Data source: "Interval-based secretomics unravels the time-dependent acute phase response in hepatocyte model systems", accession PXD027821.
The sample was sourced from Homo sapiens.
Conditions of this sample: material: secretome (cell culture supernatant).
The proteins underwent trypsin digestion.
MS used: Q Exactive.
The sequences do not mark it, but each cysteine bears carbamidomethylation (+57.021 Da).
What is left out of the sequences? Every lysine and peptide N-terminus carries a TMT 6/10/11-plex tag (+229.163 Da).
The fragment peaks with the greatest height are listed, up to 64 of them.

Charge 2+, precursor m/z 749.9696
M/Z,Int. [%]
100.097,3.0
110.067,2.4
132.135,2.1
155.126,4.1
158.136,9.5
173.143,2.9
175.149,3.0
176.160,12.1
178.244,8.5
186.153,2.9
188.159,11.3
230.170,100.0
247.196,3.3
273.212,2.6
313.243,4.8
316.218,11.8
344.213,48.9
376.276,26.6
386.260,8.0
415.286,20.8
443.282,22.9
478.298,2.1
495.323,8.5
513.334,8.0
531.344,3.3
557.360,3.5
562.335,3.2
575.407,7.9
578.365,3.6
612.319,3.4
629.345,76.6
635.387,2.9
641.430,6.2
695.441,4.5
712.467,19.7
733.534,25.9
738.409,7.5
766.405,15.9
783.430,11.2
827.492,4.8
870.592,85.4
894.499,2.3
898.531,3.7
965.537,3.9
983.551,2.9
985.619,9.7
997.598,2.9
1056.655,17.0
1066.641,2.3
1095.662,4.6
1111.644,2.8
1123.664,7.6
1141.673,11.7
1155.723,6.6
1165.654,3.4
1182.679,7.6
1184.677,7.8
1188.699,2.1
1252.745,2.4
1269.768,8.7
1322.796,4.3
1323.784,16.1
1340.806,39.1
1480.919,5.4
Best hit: NVADHKK
How sure: 99%
Calculated monoisotopic mass: 1497.9236 Da
Precursor error: +0.7 ppm
Cleavages seen: 6 of 6
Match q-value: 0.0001
Source protein: Histone deacetylase 2 (HDAC2, Q92769)
Residues: 434-440
Protein's organism: Homo sapiens
Precursor neutral mass: 1497.925 Da
Order not fixed by the main ion series: none
Matched peaks: 230.170 (cleaved tag) | 316.218 (a1) | 344.213 (b1) | 376.276 (y1) | 415.286 (a2) | 443.282 (b2) | 495.323 (int. HK) | 562.335 (b6++) | 578.365 (y6++) | 612.319 (b4-NH3) | 629.345 (b4) | 733.534 (y2) | 738.409 (a5) | 766.405 (b5) | 870.592 (y3) | 985.619 (y4) | 1056.655 (y5) | 1095.662 (a6) | 1123.664 (b6) | 1155.723 (y6)